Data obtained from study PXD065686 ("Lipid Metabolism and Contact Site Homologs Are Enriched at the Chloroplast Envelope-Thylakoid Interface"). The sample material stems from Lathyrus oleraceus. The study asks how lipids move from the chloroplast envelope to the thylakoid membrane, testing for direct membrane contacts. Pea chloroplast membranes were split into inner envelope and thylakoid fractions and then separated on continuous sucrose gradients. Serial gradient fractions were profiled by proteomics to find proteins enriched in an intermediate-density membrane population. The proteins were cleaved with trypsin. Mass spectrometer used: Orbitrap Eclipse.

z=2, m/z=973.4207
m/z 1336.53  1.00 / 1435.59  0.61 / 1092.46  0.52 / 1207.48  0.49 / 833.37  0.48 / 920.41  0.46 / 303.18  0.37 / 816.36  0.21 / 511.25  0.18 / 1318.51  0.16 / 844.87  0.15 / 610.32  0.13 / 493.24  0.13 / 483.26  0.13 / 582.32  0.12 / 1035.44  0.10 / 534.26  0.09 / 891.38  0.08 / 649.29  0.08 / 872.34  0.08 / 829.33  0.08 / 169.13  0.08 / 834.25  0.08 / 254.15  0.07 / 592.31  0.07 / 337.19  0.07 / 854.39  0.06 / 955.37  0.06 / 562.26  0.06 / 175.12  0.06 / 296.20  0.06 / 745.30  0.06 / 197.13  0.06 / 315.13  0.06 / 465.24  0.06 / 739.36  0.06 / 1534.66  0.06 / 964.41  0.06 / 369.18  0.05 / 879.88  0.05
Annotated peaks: 175.12 y(1) +R; 303.18 y(2) +Q; 562.26 y(5) +GSD; 649.29 y(6) +S; 833.37 y(8) +PS; 920.41 y(9) +S; 1035.44 y(10) +D; 1092.46 y(11) +G; 1207.48 y(12) +D; 1336.53 y(13) +E; 1435.59 y(14) +V; 1534.66 y(15) +V; 816.36 y(16)(2+) +P; 844.87 y(17)(2+) +G; 315.13 b(4); 511.25 b(6) +PV; 610.32 b(7) +V; 739.36 b(8) +E; 854.39 b(9) +D; 1318.51 y(13)-H2O; 493.24 b(6)-H2O; 592.31 b(7)-H2O; 483.26 a(6); 582.32 a(7); 169.13 int(PV-CO); 197.13 int(PV); 254.15 int(GPV); 296.20 int(PVV)
Peptide call: AGEGPVVEDGDSPSSGSDQR
Reliability: 99%
Competing matches: none
PTMs: none
Precursor error: -1.5 ppm
Share of listed intensity explained: 88%
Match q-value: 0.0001
Protein match: ATP-dependent zinc metalloprotease FTSH 9 (KIW84_054568, A0A9D4WTE8)
Order not fixed by the main ion series: A1-E3, P13-S14, G16-D18